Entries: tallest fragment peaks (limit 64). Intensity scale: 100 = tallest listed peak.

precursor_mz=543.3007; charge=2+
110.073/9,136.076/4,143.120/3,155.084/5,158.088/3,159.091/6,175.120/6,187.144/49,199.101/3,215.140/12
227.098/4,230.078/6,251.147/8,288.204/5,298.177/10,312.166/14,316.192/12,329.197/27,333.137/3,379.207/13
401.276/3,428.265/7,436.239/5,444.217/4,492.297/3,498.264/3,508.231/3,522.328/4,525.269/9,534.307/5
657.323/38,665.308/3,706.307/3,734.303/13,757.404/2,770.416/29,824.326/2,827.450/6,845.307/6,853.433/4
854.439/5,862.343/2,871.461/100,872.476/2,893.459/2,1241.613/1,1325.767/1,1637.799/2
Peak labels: internal-PG = 155.08 | y1 = 175.12 | a2 = 187.14 | b2 = 215.14 | internal-DN = 230.08 | b3-H2O = 298.18 | y3-NH3 = 312.17 | b3 = 316.19 | y3 = 329.20 | y4 = 428.27 | y8²⁺ = 436.24 | y5-NH3 = 525.27 | y6 = 657.32 | b7 = 757.40 | y7 = 770.42 | y8-NH3 = 854.44 | y8 = 871.46 | b9-H2O = 893.46
Putative peptide: TITLDNVPGR (confidence 0.99)
Modifications: none; Chemical formula: C46H80N14O16; Precursor error: -0.8 ppm; Bond coverage: 6 of 9; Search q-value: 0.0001; Residues the ladder does not order: T1-I2, D5-N6, P8-G9

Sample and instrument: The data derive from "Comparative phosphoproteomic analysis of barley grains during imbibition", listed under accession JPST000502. Recorded for this sample: organism: Hordeum vulgare; strain: Golden Promise; material: embryo; extract: phosphopeptide enrichment (HAMMOC, titania). Enzyme used for proteolysis: trypsin. The measurements were made on TripleTOF 5600.